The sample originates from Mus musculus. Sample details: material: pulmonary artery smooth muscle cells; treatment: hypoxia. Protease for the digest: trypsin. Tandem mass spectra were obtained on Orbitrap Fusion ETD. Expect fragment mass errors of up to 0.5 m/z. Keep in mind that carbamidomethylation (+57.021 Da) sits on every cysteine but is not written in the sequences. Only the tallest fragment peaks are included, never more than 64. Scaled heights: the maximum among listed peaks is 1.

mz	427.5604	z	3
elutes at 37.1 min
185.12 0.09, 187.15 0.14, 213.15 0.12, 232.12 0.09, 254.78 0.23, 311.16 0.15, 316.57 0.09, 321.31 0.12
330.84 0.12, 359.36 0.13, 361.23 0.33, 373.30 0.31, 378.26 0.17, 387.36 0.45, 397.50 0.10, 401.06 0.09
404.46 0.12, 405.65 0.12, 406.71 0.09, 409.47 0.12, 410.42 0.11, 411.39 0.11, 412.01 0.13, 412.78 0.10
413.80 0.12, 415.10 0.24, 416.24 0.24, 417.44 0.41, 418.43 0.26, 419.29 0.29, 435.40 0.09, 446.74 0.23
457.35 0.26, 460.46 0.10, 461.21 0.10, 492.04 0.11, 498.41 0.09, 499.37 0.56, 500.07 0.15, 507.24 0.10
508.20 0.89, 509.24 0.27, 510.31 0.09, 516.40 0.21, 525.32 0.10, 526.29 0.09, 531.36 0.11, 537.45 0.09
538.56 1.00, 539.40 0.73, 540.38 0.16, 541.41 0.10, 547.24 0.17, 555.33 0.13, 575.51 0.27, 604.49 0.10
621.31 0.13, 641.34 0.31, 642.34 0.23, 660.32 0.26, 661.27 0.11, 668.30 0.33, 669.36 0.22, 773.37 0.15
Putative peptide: MAKESLLFEGR
Conf.: confident
Precursor error: -0.1 ppm; Matched intensity: 27%; Backbone bonds with an ion: 6 of 10; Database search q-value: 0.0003; Protein: Hexokinase-1 (Hk1, P17710); Position in protein: 369-379; Species: Mus musculus; Precursor neutral mass: 1279.659 Da
Assignments:
185.12 0.09 [unknown], 187.15 0.14 [unknown], 213.15 0.12 [unknown], 232.12 0.09 [y2], 254.78 0.23 [unknown], 311.16 0.15 [y5 2+], 316.57 0.09 [unknown], 321.31 0.12 [unknown]
330.84 0.12 [b6 2+], 359.36 0.13 [unknown], 361.23 0.33 [y3], 373.30 0.31 [unknown], 378.26 0.17 [unknown], 387.36 0.45 [b7 2+], 397.50 0.10 [unknown], 401.06 0.09 [unknown]
404.46 0.12 [unknown], 405.65 0.12 [unknown], 406.71 0.09 [unknown], 409.47 0.12 [unknown], 410.42 0.11 [unknown], 411.39 0.11 [unknown], 412.01 0.13 [unknown], 412.78 0.10 [unknown]
413.80 0.12 [unknown], 415.10 0.24 [unknown], 416.24 0.24 [unknown], 417.44 0.41 [unknown], 418.43 0.26 [unknown], 419.29 0.29 [unknown], 435.40 0.09 [unknown], 446.74 0.23 [unknown]
457.35 0.26 [unknown], 460.46 0.10 [unknown], 461.21 0.10 [unknown], 492.04 0.11 [unknown], 498.41 0.09 [unknown], 499.37 0.56 [unknown], 500.07 0.15 [unknown], 507.24 0.10 [unknown]
508.20 0.89 [y4], 509.24 0.27 [y4 13C], 510.31 0.09 [unknown], 516.40 0.21 [unknown], 525.32 0.10 [b9 2+], 526.29 0.09 [unknown], 531.36 0.11 [unknown], 537.45 0.09 [unknown]
538.56 1.00 [unknown], 539.40 0.73 [unknown], 540.38 0.16 [unknown], 541.41 0.10 [unknown], 547.24 0.17 [b5], 555.33 0.13 [unknown], 575.51 0.27 [y10 2+], 604.49 0.10 [unknown]
621.31 0.13 [y5], 641.34 0.31 [unknown], 642.34 0.23 [unknown], 660.32 0.26 [b6], 661.27 0.11 [b6 13C], 668.30 0.33 [unknown], 669.36 0.22 [unknown], 773.37 0.15 [b7]